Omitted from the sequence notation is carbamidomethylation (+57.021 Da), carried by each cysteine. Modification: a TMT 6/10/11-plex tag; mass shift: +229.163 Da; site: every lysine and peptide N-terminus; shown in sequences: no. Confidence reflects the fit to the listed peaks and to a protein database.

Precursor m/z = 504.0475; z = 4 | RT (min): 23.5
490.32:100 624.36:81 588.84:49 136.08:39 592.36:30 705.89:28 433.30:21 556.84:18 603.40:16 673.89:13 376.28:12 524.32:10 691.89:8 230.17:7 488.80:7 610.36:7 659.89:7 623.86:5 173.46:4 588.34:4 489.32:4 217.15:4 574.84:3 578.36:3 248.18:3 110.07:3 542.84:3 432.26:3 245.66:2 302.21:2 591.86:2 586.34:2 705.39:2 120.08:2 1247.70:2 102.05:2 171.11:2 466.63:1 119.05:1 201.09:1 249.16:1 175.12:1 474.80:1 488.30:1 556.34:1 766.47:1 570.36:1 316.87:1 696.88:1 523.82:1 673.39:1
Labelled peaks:
m/z 376.28: y1 +K
m/z 433.30: y2 +G
m/z 217.15: y2^2+
m/z 490.32: y3 +G
m/z 245.66: y3^2+
m/z 603.40: y4 +L
m/z 302.21: y4^2+
m/z 766.47: y5 +Y
m/z 432.26: b3^2+ +M(+15.99)KE
m/z 488.80: b4^2+ +I
m/z 524.32: b5^2+ +A
m/z 588.84: b6^2+ +E
m/z 1247.70: b7 +A
m/z 624.36: b7^2+
m/z 705.89: b8^2+ +Y
m/z 696.88: b8-18^2+
m/z 171.11: int(LG)
m/z 201.09: int(AE)
m/z 102.05: imm(E)
m/z 136.08: imm(Y)
m/z 230.17: intact tag
Interpretation: M(+15.99)KEIAEAYLGGK (99%)
Calculated mass: 2012.1585 Da
Matched intensity: 74%
Observed mass: 2012.161 Da
Order taken from the database: M1-E3

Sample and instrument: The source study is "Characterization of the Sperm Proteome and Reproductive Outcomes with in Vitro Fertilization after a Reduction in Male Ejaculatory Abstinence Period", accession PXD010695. The sample originates from Homo sapiens. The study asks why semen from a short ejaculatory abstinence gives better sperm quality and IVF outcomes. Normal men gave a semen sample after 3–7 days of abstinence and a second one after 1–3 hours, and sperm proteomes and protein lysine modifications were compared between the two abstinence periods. Sample details: material: sperm from semen; clinical group: normal. Proteolytic enzyme: trypsin. Mass spectrometer: Orbitrap Fusion. Fragmentation method: HCD.